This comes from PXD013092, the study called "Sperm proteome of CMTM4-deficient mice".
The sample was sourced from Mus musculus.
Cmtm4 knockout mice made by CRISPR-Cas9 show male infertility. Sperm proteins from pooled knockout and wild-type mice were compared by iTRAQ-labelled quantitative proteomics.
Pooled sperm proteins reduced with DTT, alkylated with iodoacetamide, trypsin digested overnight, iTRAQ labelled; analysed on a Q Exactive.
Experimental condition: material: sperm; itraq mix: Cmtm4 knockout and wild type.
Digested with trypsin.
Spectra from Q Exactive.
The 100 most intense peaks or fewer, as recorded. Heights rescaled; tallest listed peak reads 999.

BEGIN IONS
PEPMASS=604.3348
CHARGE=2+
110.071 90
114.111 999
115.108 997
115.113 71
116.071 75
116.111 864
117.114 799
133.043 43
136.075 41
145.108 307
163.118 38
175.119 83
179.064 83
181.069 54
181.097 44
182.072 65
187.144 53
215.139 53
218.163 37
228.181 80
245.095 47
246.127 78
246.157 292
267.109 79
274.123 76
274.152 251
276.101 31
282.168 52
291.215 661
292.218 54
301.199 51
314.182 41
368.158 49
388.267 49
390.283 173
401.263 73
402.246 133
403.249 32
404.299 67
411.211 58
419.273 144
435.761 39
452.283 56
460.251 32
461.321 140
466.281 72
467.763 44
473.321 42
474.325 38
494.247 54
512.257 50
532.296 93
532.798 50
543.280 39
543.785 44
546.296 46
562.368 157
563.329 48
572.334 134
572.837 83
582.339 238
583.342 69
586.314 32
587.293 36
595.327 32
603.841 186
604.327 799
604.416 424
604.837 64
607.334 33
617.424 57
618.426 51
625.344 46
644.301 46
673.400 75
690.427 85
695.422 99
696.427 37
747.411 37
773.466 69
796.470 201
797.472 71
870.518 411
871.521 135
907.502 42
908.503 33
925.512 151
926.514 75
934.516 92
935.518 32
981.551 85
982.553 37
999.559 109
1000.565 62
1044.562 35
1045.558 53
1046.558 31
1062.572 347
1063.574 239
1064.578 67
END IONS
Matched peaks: 291.22 (y1) | 404.30 (y2) | 461.32 (y3) | 562.37 (y4) | 690.43 (y5) | 934.52 (y7) | 467.76 (y7^2) | 274.15 (b1) | 673.40 (y5-NH3) | 773.47 (y6-CH4SO) | 870.52 (y7-CH4SO) | 435.76 (y7-CH4SO^2) | 246.16 (a1) | 572.33 (precursor-CH4SO^2) | 595.33 (precursor-H2O^2) | 145.11 (tag ion) | 114.11 (reporter ion) | 115.11 (reporter ion) | 115.11 (reporter ion) | 116.11 (reporter ion) | 117.11 (reporter ion) | 292.22 (y1 isotope) | 572.84 (precursor-CH4SO^2 isotope) | 871.52 (y7-CH4SO isotope) | 935.52 (y7 isotope)
Assignment: (itraq4)-EPM(ox)QTGIK(itraq4), 0.70 or (itraq4)-EPM(ox)QTGLK(itraq4), 0.30
These differ only by I and L, which have the same mass.